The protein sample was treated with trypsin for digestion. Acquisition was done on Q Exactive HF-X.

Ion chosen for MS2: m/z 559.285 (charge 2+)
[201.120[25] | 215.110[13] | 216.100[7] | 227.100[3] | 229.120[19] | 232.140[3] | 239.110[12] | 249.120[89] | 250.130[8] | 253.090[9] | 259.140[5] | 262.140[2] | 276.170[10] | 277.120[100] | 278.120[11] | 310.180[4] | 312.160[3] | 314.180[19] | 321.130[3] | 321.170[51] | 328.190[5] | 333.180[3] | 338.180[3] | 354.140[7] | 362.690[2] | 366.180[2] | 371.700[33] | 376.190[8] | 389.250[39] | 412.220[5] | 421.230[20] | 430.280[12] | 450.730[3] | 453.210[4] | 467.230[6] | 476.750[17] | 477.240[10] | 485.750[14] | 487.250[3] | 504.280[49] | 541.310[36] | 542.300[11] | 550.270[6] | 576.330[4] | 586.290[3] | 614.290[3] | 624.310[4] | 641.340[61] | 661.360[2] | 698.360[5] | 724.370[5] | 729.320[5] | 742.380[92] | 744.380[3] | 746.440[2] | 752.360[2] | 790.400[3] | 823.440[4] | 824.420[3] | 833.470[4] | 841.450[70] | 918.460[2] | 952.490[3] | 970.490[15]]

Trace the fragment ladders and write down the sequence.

The 2+ precursor ion, m/z 559.285, has neutral mass 1116.555 Da.

We read the y series from the C-terminus, starting from water plus a proton (19.018):
y2 276.170: +257.152 = a gap that could be E + K, or R + T
y3 389.250: +113.080 = L/I
y4 504.280: +115.030 = D
y5 641.340: +137.060 = H
y6 742.380: +101.040 = T
y7 841.450: +99.070 = V
y8 970.490: +129.040 = E
From: last y ion; to: whole peptide (MH+); difference: 147.07 = F

b series from the N-terminal end, starting value H+ (1.007):
b2 277.120: +276.113 = a gap that could be E + F
b3 376.190: +99.070 = V
b4 477.240: +101.050 = T
b5 614.290: +137.050 = H
b6 729.320: +115.030 = D
Interval from the last b ion to the full peptide (MH+ less H2O): 370.23 = a stretch that the mass alone does not identify

So far the sequence reads FEVTHDL[gap 257.152], with masses in place of the unread parts. L = Leu or Ile.

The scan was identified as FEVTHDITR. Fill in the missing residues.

Gap 257.152 -> TR (257.149)
Total: 1116.556 Da calculated, 1116.555 Da from the precursor.

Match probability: 0.99
Fragment assignments: 277.120: b2+, 742.380: y6+, 249.120: a2+, 841.450: y7+, 641.340: y5+, 321.170: y5++, 504.280: y4+, 389.250: y3+, 371.700: y6++, 421.230: y7++, 229.120: int EV, 476.750: y8-H2O++, 970.490: y8+, 485.750: y8++, 477.240: b4+, 276.170: y2+, 376.190: b3+, 354.140: int THD, 550.270: precursor-H2O++, 729.320: b6+, 259.140: y2-NH3+, 412.220: y7-H2O++, 724.370: y6-H2O+, 453.210: int VTHD, 624.310: y5-NH3+, 823.440: y7-H2O+, 487.250: y4-NH3+, 338.180: int VTH, 952.490: y8-H2O+, 824.420: y7-NH3+, 614.290: b5+, 366.180: int HDI, 362.690: y6-H2O++